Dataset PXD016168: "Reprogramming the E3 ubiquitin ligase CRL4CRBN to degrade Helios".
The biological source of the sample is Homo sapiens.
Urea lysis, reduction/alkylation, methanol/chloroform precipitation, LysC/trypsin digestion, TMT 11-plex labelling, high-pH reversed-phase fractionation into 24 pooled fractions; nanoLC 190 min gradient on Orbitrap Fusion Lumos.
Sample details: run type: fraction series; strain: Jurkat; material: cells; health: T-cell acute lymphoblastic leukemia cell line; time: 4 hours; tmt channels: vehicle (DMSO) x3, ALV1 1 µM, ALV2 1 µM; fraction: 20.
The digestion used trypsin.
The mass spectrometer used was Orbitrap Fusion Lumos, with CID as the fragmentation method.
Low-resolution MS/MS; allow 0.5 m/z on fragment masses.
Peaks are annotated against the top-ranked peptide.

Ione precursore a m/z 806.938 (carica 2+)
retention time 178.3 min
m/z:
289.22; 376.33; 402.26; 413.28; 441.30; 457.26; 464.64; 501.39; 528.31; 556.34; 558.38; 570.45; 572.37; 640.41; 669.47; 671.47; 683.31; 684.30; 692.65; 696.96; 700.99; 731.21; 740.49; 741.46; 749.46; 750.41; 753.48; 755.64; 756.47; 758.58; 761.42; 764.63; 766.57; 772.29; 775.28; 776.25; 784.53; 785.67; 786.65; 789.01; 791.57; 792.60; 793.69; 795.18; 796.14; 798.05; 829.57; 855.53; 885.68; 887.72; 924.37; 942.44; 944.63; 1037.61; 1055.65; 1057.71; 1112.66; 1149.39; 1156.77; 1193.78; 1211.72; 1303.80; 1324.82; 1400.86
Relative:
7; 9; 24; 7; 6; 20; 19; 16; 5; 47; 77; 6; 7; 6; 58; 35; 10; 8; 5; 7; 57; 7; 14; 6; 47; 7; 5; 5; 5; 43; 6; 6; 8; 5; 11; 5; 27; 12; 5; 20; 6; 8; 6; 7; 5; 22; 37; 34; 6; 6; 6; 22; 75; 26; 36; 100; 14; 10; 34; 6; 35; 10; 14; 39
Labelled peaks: 289.22 is y2; 402.26 is y3; 501.39 is y4; 558.38 is y5; 671.47 is y6; 758.58 is y7; 829.57 is y8; 944.63 is y9; 1057.71 is y10; 1156.77 is y11; 1303.80 is y12; 1400.86 is y13; 700.99 is y13^2; 749.46 is y14^2; 457.26 is b4; 556.34 is b5; 669.47 is b6; 784.53 is b7; 855.53 is b8; 942.44 is b9; 1055.65 is b10; 1112.66 is b11; 1211.72 is b12; 1324.82 is b13; 766.57 is b7-18; 1037.61 is b10-18; 1193.78 is b12-18; 528.31 is a5; 756.47 is a7; 740.49 is y7-18 or y14-18^2; 798.05 is parent-18^2; 785.67 is b7 isotope
Interpretation: DPPFVLDASLGVINR [99%]
Mods: none
Monoisotopic mass: 1611.8621 Da
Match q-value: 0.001
Neutral mass: 1611.861 Da